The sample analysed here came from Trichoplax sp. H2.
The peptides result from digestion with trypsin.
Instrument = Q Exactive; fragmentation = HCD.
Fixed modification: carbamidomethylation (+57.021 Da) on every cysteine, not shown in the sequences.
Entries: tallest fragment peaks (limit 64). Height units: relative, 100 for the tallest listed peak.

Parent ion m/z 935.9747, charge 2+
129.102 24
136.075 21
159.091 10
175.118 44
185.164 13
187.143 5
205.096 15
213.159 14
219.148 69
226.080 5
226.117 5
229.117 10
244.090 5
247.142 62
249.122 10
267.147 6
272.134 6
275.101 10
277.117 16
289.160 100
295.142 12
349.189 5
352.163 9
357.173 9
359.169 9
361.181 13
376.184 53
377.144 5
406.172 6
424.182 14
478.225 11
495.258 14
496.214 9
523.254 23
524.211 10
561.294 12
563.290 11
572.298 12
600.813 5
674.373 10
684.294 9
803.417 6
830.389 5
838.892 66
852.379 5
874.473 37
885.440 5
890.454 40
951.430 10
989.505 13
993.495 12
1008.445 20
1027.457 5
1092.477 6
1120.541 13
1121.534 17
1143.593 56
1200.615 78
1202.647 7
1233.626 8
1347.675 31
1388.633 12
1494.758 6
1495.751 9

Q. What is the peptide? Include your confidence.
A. VIYDFIMDPTIGPYAR, probability 98%

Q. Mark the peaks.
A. 175.118 [y(1)], 874.473 [y(8)], 136.075 [imm. Y], 495.258 [y(9)++], 213.159 [b(2)], 1120.541 [y(10)], 185.164 [a(2)], 989.505 [y(9)], 563.290 [y(5)], 1233.626 [y(11)]
Further peaks fit a co-eluting peptide: FVEFFGPGVSELSIADR [z=2] - 247.142 [b(2)], 361.181 [y(3)], 376.184 [b(3)], 523.254 [b(4)], 561.294 [y(5)], 803.417 [y(7)], 890.454 [y(8)], 1143.593 [y(11)], 1200.615 [y(12)], 1494.758 [y(14)]